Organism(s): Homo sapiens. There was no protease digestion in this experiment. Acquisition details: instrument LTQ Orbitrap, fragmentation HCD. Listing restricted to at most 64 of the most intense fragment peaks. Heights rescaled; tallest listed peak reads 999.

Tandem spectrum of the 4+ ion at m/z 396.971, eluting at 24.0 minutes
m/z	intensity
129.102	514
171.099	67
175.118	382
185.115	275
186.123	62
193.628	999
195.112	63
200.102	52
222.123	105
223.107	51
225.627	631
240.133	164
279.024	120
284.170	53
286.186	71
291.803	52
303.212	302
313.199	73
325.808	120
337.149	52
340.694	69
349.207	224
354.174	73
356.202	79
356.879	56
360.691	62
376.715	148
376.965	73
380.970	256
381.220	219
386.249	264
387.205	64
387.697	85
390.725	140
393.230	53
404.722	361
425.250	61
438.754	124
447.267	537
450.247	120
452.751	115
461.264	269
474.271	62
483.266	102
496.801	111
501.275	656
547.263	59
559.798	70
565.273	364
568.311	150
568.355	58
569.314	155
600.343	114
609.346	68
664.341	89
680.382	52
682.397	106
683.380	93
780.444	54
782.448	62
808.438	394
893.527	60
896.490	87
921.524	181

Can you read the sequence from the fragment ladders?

With a charge of 4+, the precursor at m/z 396.971 amounts to 1583.855 Da as a neutral molecule.

For the y series, read from the C-terminus and start from water plus a proton (19.018):
y1 175.118: +156.100 = R
y2 303.212: +128.094 = K
y3 450.247: +147.035 = M(+15.99)
y4 565.273: +115.026 = D
y5 664.341: +99.068 = V
Last y ion to MH+: 920.52 = a gap that this step does not resolve

The b ladder begins at 1.007 (a proton) and is read from the N-terminus:
b(n) 240.133: +239.126 = a gap that this step does not resolve
b(n) 354.174: +114.041 = N
b(n) 609.346: +255.172 = a gap that could be R + V
b(n) 680.382: +71.036 = A
b(n) 808.438: +128.056 = Q
b(n) 921.524: +113.086 = L/I

From these steps alone: [gap 239.126]N[gap 255.172]AQLVDM[Oxidation]KR. L is written for L/I.

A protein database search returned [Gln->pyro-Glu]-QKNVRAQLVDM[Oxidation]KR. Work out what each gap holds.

- [Gln->pyro-Glu]-QK: calculated 239.127, observed 239.126
- VR: calculated 255.170, observed 255.172
Peptide mass: 1583.857 Da (calculated).

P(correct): 99%
Matched peaks:
y1	175.118
y3-CH4SO(2+)	193.628
b2-NH3	223.107
y3(2+)	225.627
b2	240.133
y2-NH3	286.186
y2	303.212
b3-NH3	337.149
b6(2+)	340.694
b3	354.174
internal RAQ	356.202
precursor-CH4SO(4+)	380.970
precursor-CH4SO(4+) 13C	381.220
y3-CH4SO	386.249
b7(2+)	404.722
y3	450.247
b8-NH3(2+)	452.751
b8(2+)	461.264
y4-CH4SO	501.275
y4-H2O	547.263
b10-NH3(2+)	559.798
y4	565.273
b10(2+)	568.311
y5-CH4SO	600.343
b5	609.346
y5	664.341
b6	680.382
a7	780.444
b7	808.438
a8	893.527
b8	921.524